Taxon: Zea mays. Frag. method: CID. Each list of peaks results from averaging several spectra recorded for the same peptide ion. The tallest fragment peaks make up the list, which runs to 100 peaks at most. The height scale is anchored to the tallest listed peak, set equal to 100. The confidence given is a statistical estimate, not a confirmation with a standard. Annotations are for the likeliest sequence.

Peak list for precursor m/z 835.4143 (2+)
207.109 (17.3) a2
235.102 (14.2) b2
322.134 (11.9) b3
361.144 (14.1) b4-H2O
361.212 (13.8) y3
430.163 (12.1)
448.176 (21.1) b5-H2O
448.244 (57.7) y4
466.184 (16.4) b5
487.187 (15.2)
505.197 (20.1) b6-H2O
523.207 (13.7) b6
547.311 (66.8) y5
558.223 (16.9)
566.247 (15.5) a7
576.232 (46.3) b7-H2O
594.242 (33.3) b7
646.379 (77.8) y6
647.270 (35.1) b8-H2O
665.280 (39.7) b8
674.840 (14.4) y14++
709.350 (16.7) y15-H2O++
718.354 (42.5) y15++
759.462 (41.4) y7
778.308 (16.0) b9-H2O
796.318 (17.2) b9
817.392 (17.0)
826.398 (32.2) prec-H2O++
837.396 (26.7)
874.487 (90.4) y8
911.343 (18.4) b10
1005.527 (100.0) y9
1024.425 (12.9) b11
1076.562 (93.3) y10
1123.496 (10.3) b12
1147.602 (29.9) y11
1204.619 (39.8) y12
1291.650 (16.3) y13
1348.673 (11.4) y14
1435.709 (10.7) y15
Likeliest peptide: SFSGSGAAMDIVVSSVR
Probability: 0.99
Mods: none | Matched intensity: 93%